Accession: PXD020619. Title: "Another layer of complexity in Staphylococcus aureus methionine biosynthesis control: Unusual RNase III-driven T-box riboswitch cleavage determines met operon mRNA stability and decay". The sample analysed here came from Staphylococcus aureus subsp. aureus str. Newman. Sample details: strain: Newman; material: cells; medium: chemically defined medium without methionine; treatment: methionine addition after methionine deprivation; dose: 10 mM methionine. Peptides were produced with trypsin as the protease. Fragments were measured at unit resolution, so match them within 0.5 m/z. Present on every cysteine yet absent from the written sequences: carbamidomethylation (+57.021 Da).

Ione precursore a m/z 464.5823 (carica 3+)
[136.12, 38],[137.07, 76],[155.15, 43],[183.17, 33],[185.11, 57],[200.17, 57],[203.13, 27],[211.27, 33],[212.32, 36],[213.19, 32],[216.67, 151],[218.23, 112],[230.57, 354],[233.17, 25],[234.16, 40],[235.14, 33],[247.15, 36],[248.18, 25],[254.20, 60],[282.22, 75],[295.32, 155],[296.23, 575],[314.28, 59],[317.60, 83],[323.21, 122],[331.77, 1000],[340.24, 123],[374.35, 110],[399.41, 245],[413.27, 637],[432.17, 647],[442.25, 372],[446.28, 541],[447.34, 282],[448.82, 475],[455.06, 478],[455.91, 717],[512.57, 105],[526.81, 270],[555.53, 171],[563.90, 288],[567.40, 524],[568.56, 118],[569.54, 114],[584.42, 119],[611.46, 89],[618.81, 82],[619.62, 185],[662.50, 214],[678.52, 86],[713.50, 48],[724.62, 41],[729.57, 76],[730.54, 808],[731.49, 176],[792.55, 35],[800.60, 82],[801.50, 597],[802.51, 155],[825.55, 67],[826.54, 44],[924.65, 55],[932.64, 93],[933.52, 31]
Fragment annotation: y1 +K(+8.01) = 155.15, y3 +GQ = 340.24, y5 +VQ = 567.40, y6 +Y = 730.54, y7 +A = 801.50, y8 +M = 932.64, b4++ = 230.57, b5++ +M = 296.23, b6 +A = 662.50, b6++ = 331.77, b7 +Y = 825.55, b7++ = 413.27, b8 +V = 924.65, b9++ +Q = 526.81, b10++ +G = 555.53, b11++ +Q = 619.62, a3 = 295.32, imm(Y) = 136.12, y5 13C = 568.56, y6 13C = 731.49, y7 13C = 802.51, b7 13C = 826.54, y8 13C = 933.52
What it could be:
* R(+10.01)GVHMAYVQGQK(+8.01) (confidence 0.99)
Mods: a heavy SILAC label on R1 and a heavy SILAC label on K12
Elemental formula: C47[13C]12H96N14[15N]6O16S
Calculated monoisotopic mass: 1390.7259 Da
Mass error: -0.6 ppm
Matched intensity: 51%
Bonds covered: 8 of 11
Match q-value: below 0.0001
From protein: Uncharacterized protein (NWMN_2250, A0A0H3KER0)
Protein positions: 45-56
Species: Staphylococcus aureus
Observed mass: 1390.725 Da